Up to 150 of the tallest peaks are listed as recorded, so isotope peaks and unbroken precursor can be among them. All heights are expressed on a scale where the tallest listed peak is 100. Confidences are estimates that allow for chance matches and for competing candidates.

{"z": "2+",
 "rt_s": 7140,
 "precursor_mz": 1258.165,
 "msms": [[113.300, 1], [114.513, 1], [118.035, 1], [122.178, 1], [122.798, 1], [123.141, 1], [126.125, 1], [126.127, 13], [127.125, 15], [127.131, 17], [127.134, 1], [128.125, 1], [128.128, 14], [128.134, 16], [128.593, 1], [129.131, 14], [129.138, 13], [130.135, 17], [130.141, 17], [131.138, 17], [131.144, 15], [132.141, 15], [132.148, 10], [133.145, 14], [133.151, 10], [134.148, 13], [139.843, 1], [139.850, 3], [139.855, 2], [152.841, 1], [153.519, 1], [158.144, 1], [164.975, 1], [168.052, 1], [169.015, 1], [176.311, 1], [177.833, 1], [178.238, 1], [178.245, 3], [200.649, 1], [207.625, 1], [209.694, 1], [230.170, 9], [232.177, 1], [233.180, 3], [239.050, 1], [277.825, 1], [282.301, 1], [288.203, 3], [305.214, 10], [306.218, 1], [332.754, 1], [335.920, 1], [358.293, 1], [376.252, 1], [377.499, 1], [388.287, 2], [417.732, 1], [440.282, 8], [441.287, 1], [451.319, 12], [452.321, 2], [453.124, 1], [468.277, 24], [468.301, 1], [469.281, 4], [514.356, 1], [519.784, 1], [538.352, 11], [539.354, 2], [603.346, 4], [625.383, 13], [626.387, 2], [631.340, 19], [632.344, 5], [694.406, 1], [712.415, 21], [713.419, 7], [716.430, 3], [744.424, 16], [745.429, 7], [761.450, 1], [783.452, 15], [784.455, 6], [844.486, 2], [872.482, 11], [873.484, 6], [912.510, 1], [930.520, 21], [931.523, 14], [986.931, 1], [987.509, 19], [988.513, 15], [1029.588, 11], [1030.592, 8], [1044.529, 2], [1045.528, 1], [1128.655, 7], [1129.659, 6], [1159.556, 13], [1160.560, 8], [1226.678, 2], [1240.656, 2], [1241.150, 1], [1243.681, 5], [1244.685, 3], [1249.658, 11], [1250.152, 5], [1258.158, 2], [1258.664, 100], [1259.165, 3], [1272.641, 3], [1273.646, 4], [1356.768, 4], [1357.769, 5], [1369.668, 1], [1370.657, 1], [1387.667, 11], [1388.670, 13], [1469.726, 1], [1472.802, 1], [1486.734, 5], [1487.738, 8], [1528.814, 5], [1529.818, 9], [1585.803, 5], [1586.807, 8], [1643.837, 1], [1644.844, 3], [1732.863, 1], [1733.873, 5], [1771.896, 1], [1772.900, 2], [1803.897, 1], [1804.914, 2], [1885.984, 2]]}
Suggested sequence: [TMTpro]-YYLQDGDLDVVFASSSK[TMTpro], very high
PTMs: a TMTpro tag on the N-terminus and a TMTpro tag on K17
Formula: C102[13C]14H177N21[15N]4O36
Theoretical neutral mass: 2514.3139 Da
Bonds covered: 16 of 16
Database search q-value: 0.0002
From protein: Cation-independent mannose-6-phosphate receptor (IGF2R, P11717)
Location: 2215-2231
Species: Homo sapiens
Measured neutral mass: 2514.315 Da
Order not fixed by the main ion series: none
Explained peaks: 468.277 b(1), 930.520 y(6), 712.415 y(4), 987.509 b(5), 631.340 b(2), 127.131 reporter ion, 130.141 reporter ion, 130.135 reporter ion, 131.138 reporter ion, 744.424 b(3), 128.134 reporter ion, 132.141 reporter ion, 783.452 y(5), 127.125 reporter ion, 131.144 reporter ion, 988.513 b(5) 13C, 931.523 y(6) 13C, 128.128 reporter ion, 129.131 reporter ion, 133.145 reporter ion, 126.127 reporter ion, 1388.670 b(9) 13C, 1159.556 b(7), 134.148 reporter ion, 625.383 y(3), 129.138 reporter ion, 451.319 y(1), 1249.658 prec-NH3(2+), 872.482 b(4), 1029.588 y(7), 538.352 y(2), 1387.667 b(9), 305.214 intact tag, 133.151 reporter ion, 132.148 reporter ion, 1586.807 b(11) 13C, 1487.738 b(10) 13C, 1160.560 b(7) 13C, 440.282 a(1), 1030.592 y(7) 13C, 713.419 y(4) 13C, 1128.655 y(8), 745.429 b(3) 13C, 1129.659 y(8) 13C, 784.455 y(5) 13C, 873.484 b(4) 13C, 632.344 b(2) 13C, 1243.681 y(9), 1486.734 b(10), 1585.803 b(11), 1250.152 prec-NH3(2+) 13C, 1357.769 y(10) 13C, 1528.814 y(12), 469.281 b(1) 13C, 1356.768 y(10), 1273.646 b(8) 13C, 603.346 a(2), 1244.685 y(9) 13C, 716.430 a(3), 1272.641 b(8), 1772.900 y(14) 13C, 539.354 y(2) 13C, 1804.914 b(13) 13C, 626.387 y(3) 13C, 1258.158 prec(2+), 1044.529 b(6), 452.321 y(1) 13C, 844.486 a(4), 1771.896 y(14), 1732.863 b(12), 1803.897 b(13), 1045.528 b(6) 13C, 694.406 y(4)-H2O, 1369.668 b(9)-H2O, 1643.837 y(13), 441.287 a(1) 13C, 912.510 y(6)-H2O, 126.125 reporter ion, 128.125 reporter ion, 306.218 intact tag 13C, 127.134 reporter ion

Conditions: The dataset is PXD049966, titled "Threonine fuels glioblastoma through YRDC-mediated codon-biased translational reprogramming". Organism of origin: Homo sapiens. The sample: strain: GSC456; material: glioblastoma stem cells; health: glioblastoma; fraction: 04. Protein digestion was performed with trypsin. Instrument and fragmentation method: Orbitrap Fusion Lumos, HCD.